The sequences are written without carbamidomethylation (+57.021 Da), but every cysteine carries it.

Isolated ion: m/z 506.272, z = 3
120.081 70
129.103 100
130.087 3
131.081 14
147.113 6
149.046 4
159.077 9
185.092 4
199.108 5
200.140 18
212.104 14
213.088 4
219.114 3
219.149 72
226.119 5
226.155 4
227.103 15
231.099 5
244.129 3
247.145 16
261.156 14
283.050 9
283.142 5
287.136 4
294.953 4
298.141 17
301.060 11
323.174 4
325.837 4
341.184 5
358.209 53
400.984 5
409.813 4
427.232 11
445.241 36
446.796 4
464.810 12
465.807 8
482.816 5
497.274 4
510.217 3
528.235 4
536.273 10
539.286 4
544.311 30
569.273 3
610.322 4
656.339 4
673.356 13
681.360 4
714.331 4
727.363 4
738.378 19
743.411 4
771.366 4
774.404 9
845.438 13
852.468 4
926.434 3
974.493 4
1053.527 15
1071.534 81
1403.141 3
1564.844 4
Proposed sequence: VFAKPEATEVSPNK
Chance of being right: 0.99
Close rivals: none
Chemical formula: C68H109N17O22
Ion assignments: y1 147.11, y2 261.16, y2^2 131.08, y3 358.21, y4 445.24, y5 544.31, y6 673.36, y7 774.40, y8 845.44, y10 1071.53, y10^2 536.27, b2 247.15, b7 743.41, y1-H2O 129.10, y1-NH3 130.09, y2-NH3 244.13, y3-NH3 341.18, y4-H2O 427.23, y10-H2O 1053.53, a2 219.15, internal-SP 185.09, internal-PE-CO 199.11, internal-AK 200.14, internal-PN 212.10, internal-TE-H2O 213.09, internal-FA 219.11, internal-KP 226.16, internal-PE 227.10, internal-TE 231.10, internal-PEA 298.14, internal-PEATE 528.24, imm F 120.08

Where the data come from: The material is from Homo sapiens. Precursor fragmentation: HCD.